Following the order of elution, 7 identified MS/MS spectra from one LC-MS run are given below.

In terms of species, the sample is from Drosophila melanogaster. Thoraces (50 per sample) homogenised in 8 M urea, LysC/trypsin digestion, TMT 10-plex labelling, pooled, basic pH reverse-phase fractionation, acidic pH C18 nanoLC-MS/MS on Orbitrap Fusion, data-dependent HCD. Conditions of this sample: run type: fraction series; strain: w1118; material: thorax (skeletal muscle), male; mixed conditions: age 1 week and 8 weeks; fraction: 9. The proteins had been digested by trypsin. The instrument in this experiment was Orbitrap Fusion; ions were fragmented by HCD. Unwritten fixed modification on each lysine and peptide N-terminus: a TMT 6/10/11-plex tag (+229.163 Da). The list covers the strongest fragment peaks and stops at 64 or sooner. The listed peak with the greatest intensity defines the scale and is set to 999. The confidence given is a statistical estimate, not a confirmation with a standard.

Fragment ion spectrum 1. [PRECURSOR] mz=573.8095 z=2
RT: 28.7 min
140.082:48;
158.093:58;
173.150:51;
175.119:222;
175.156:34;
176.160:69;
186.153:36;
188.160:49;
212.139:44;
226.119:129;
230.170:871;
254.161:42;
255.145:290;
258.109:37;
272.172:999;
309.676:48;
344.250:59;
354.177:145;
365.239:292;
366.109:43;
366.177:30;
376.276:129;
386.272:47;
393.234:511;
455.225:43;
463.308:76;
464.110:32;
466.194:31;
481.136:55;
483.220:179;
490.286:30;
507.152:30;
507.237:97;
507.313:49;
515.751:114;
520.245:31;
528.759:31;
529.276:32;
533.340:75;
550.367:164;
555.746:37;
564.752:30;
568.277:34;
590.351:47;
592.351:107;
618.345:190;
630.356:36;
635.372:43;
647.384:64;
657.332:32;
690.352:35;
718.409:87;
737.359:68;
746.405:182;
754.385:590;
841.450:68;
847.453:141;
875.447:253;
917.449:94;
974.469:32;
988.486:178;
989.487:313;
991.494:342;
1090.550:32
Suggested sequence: YPQQEPR
Assignment confidence: secure
Alternative assignments: none in contention
Mass error: +1.1 ppm
Share of listed intensity explained: 65%
Backbone bonds with an ion: 6 of 6
Organism: Drosophila melanogaster
Order taken from the database: none
Assigned peaks: 175.119: y(1), 272.172: y(2), 529.276: y(4), 657.332: y(5), 754.385: y(6), 393.234: b(1), 490.286: b(2), 618.345: b(3), 746.405: b(4), 875.447: b(5), 158.093: y(1)-NH3, 254.161: y(2)-H2O, 255.145: y(2)-NH3, 737.359: y(6)-NH3, 365.239: a(1), 590.351: a(3), 718.409: a(4), 847.453: a(5), 226.119: internal PQ, 258.109: internal QE, 354.177: internal PQQ, 483.220: internal PQQE, 230.170: whole tag

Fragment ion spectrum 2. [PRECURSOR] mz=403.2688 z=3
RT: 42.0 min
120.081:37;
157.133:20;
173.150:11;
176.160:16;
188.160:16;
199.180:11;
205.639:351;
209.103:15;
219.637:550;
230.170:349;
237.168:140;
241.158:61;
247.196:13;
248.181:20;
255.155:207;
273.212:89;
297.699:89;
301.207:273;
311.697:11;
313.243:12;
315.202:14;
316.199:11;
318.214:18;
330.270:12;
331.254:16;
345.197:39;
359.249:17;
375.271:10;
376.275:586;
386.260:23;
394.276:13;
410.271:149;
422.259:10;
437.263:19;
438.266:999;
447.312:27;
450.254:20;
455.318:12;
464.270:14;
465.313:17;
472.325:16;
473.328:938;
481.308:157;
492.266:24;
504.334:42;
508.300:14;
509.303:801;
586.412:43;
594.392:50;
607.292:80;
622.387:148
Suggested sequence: AHALLPK
Assignment confidence: secure
Alternative assignments: none in contention
Mass error: -0.7 ppm
Share of listed intensity explained: 83%
Backbone bonds with an ion: 6 of 6
Order taken from the database: none
Assigned peaks: 376.275: y(1), 473.328: y(2), 237.168: y(2)²⁺, 586.412: y(3), 301.207: b(1), 438.266: b(2), 219.637: b(2)²⁺, 509.303: b(3), 255.155: b(3)²⁺, 622.387: b(4), 311.697: b(4)²⁺, 359.249: y(1)-NH3, 455.318: y(2)-H2O, 273.212: a(1), 410.271: a(2), 481.308: a(3), 594.392: a(4), 209.103: internal HA, 230.170: whole tag

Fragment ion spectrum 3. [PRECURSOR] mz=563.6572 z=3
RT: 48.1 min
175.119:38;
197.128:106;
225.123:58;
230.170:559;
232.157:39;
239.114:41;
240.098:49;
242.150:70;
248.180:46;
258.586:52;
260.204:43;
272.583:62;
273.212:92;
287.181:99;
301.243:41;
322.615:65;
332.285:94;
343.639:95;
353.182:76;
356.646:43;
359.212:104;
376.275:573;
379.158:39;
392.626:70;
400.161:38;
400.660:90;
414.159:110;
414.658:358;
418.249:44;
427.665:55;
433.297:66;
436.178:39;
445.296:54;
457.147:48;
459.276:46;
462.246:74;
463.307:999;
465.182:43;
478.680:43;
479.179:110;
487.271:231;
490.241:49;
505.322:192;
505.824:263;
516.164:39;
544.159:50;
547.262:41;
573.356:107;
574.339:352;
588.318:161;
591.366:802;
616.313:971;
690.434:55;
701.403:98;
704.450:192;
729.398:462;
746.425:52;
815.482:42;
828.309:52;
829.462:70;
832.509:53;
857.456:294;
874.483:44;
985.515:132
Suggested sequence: EQELQQLQSK
Assignment confidence: secure
Alternative assignments: none in contention
Mass error: -0.8 ppm
Share of listed intensity explained: 68%
Backbone bonds with an ion: 9 of 9
Organism: Drosophila melanogaster
Order taken from the database: none
Assigned peaks: 376.275: y(1), 463.307: y(2), 232.157: y(2)²⁺, 591.366: y(3), 704.450: y(4), 832.509: y(5), 359.212: b(1), 487.271: b(2), 616.313: b(3), 729.398: b(4), 857.456: b(5), 985.515: b(6), 445.296: y(2)-H2O, 573.356: y(3)-H2O, 574.339: y(3)-NH3, 287.181: y(3)-H2O²⁺, 815.482: y(5)-NH3, 459.276: a(2), 588.318: a(3), 701.403: a(4), 829.462: a(5), 242.150: internal LQ, 230.170: whole tag

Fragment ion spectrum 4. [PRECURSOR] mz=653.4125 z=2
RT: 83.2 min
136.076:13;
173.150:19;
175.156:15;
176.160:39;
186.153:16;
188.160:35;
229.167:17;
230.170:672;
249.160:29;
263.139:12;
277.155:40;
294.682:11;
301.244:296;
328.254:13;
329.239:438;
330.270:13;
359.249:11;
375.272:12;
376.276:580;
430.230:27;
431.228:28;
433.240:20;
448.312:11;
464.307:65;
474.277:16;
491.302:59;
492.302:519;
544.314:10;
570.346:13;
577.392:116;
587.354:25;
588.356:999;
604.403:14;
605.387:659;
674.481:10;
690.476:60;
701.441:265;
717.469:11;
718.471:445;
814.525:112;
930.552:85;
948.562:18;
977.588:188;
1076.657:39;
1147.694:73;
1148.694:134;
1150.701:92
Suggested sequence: VYLLPDK
Assignment confidence: secure
Alternative assignments: none in contention
Mass error: -0.4 ppm
Share of listed intensity explained: 89%
Backbone bonds with an ion: 6 of 6
Order taken from the database: none
Assigned peaks: 376.276: y(1), 491.302: y(2), 588.356: y(3), 701.441: y(4), 814.525: y(5), 977.588: y(6), 329.239: b(1), 492.302: b(2), 605.387: b(3), 718.471: b(4), 930.552: b(6), 359.249: y(1)-NH3, 474.277: y(2)-NH3, 570.346: y(3)-H2O, 301.244: a(1), 464.307: a(2), 577.392: a(3), 690.476: a(4), 249.160: internal YL-CO, 277.155: internal YL, 136.076: Y immonium, 230.170: whole tag

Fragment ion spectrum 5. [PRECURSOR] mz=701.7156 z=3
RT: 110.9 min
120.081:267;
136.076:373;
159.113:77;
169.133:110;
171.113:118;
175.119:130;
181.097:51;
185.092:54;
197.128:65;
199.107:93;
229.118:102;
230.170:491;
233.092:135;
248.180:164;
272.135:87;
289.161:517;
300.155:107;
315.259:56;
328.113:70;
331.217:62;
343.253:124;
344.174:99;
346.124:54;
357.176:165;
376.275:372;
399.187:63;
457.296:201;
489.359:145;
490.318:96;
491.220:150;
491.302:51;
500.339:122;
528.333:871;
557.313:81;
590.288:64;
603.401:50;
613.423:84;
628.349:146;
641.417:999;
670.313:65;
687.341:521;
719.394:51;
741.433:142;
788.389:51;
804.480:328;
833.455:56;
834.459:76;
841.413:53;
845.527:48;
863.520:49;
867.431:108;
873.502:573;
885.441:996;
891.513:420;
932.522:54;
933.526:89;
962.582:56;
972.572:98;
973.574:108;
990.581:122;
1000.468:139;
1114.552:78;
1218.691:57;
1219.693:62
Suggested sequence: LNALYSVIDPTPVSDNR
Assignment confidence: secure
Alternative assignments: none in contention
Mass error: +1.9 ppm
Share of listed intensity explained: 76%
Backbone bonds with an ion: 15 of 16
Organism: Drosophila melanogaster
Order taken from the database: S14-D15
Assigned peaks: 175.119: y(1), 289.161: y(2), 491.220: y(4), 590.288: y(5), 687.341: y(6), 344.174: y(6)²⁺, 788.389: y(7), 885.441: y(8), 1000.468: y(9), 343.253: b(1), 457.296: b(2), 528.333: b(3), 641.417: b(4), 804.480: b(5), 891.513: b(6), 990.581: b(7), 1218.691: b(9), 272.135: y(2)-NH3, 670.313: y(6)-NH3, 867.431: y(8)-H2O, 873.502: b(6)-H2O, 972.572: b(7)-H2O, 315.259: a(1), 500.339: a(3), 613.423: a(4), 863.520: a(6), 962.582: a(7), 169.133: internal PV-CO, 171.113: internal PT-CO, 181.097: internal PT-H2O, 197.128: internal PV, 199.107: internal PT, 229.118: internal ID, 399.187: internal PVSD, 136.076: Y immonium, 230.170: whole tag, 973.574: b(7)-H2O isotope, 1219.693: b(9) isotope

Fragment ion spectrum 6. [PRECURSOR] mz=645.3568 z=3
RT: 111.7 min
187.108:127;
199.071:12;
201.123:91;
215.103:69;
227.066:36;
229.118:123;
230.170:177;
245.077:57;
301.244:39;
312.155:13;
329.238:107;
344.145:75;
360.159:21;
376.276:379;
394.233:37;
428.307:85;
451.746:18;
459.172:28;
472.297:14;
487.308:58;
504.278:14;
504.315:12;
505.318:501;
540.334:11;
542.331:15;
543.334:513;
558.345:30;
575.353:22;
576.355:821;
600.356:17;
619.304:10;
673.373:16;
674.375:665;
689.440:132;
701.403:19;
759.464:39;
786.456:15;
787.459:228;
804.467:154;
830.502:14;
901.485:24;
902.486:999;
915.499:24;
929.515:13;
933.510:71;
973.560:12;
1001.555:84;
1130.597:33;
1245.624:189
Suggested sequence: VVDMIDVEDIAEK
Assignment confidence: secure
Alternative assignments: none in contention
Mass error: +0.1 ppm
Share of listed intensity explained: 96%
Backbone bonds with an ion: 12 of 12
Organism: Drosophila melanogaster
Order taken from the database: none
Assigned peaks: 376.276: y(1), 505.318: y(2), 576.355: y(3), 689.440: y(4), 804.467: y(5), 933.510: y(6), 329.238: b(1), 428.307: b(2), 543.334: b(3), 674.375: b(4), 787.459: b(5), 902.486: b(6), 1001.555: b(7), 1130.597: b(8), 1245.624: b(9), 487.308: y(2)-H2O, 558.345: y(3)-H2O, 786.456: y(5)-H2O, 915.499: y(6)-H2O, 301.244: a(1), 759.464: a(5), 973.560: a(7), 187.108: internal VD-CO, 201.123: internal ID-CO, 215.103: internal VD, 227.066: internal ED-H2O, 229.118: internal ID, 245.077: internal ED, 344.145: internal DVE, 360.159: internal DMI, 459.172: internal DVED, 230.170: whole tag

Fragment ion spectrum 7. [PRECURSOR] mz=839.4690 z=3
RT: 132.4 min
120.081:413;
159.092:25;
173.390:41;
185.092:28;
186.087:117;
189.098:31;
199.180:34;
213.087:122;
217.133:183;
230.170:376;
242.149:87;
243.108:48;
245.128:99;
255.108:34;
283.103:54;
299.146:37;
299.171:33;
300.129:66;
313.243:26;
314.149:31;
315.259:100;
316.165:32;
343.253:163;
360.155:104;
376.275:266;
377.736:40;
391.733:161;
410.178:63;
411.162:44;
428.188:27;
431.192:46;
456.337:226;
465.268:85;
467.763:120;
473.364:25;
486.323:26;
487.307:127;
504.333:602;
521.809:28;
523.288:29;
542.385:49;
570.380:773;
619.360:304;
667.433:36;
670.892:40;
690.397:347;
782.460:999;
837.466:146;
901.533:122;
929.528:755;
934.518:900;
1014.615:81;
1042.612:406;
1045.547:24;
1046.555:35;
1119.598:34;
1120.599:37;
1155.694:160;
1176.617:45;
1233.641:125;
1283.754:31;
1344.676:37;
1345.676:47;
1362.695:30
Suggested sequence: ILNPDFLLQGGGQPFADQK
Assignment confidence: secure
Alternative assignments: none in contention
Mass error: +0.4 ppm
Share of listed intensity explained: 91%
Backbone bonds with an ion: 17 of 18
Organism: Drosophila melanogaster
Order taken from the database: G12-Q13
Assigned peaks: 376.275: y(1), 504.333: y(2), 619.360: y(3), 690.397: y(4), 837.466: y(5), 934.518: y(6), 467.763: y(6)²⁺, 1119.598: y(8), 1176.617: y(9), 1233.641: y(10), 343.253: b(1), 456.337: b(2), 570.380: b(3), 667.433: b(4), 782.460: b(5), 929.528: b(6), 1042.612: b(7), 1155.694: b(8), 1283.754: b(9), 486.323: y(2)-H2O, 487.307: y(2)-NH3, 1045.547: y(7)-NH3, 1344.676: y(11)-NH3, 315.259: a(1), 542.385: a(3), 901.533: a(6), 1014.615: a(7), 185.092: internal PD-CO, 186.087: internal QG, 213.087: internal PD, 217.133: internal PF-CO, 242.149: internal LQ, 243.108: internal QGG, 245.128: internal PF, 299.171: internal LQG, 300.129: internal QGGG, 316.165: internal PFA, 360.155: internal PDF, 431.192: internal PFAD, 120.081: F immonium, 230.170: whole tag, 1120.599: y(8) isotope, 1345.676: y(11)-NH3 isotope